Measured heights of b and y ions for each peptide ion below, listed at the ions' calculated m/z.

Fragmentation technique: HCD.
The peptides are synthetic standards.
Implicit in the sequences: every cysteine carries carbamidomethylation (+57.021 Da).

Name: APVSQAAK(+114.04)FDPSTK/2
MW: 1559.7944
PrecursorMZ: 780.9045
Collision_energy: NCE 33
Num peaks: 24
147.113 5 y(1)
169.097 30 b(2)
248.160 10 y(2)
268.166 11 b(3)
335.193 6 y(3)
355.198 7 b(4)
432.245 100 y(4)
483.256 12 b(5)
547.272 11 y(5)
554.293 10 b(6)
625.330 4 b(7)
647.325 10 y(11) 2+
694.341 17 y(6)
696.859 1 y(12) 2+
745.386 8 y(13) 2+
867.468 6 b(8)
936.479 14 y(7)
1007.516 23 y(8)
1014.537 3 b(9)
1078.553 28 y(9)
1129.564 14 b(10)
1206.611 7 y(10)
1293.643 28 y(11)
1392.712 8 y(12)

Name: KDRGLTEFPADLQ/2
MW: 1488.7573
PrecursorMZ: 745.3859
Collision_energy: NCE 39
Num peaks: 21
147.076 100 y(1)
244.129 8 b(2)
260.160 24 y(2)
375.187 2 y(3)
400.230 8 b(3)
400.717 10 b(7) 2+
457.252 2 b(4)
474.251 13 b(8) 2+
522.777 4 b(9) 2+
543.277 11 y(5)
558.296 2 b(10) 2+
570.336 5 b(5)
615.809 9 b(11) 2+
671.383 4 b(6)
672.351 2 b(12) 2+
800.426 59 b(7)
947.495 35 b(8)
1044.547 2 b(9)
1115.584 4 b(10)
1230.611 38 b(11)
1343.695 2 b(12)

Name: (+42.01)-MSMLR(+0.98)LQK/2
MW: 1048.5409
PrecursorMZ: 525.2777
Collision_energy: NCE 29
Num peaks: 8
147.113 74 y(1)
261.090 48 b(2)
275.171 27 y(2)
388.255 100 y(3)
392.131 10 b(3)
545.341 70 y(4)
658.425 88 y(5)
789.465 100 y(6)

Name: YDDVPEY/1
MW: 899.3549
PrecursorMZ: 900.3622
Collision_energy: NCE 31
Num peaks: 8
182.081 2 y(1)
279.098 4 b(2)
311.124 9 y(2)
394.124 20 b(3)
408.177 100 y(3)
493.193 15 b(4)
590.246 3 b(5)
719.288 4 b(6)

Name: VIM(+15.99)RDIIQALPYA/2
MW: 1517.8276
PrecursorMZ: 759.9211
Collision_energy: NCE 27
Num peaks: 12
253.118 9 y(2)
350.171 100 y(3)
463.255 6 y(4)
493.279 13 b(8) 2+
528.797 29 b(9) 2+
585.339 3 b(10) 2+
633.866 2 b(11) 2+
744.407 2 b(6)
857.491 6 b(7)
985.550 5 b(8)
1056.587 16 b(9)
1169.671 84 b(10)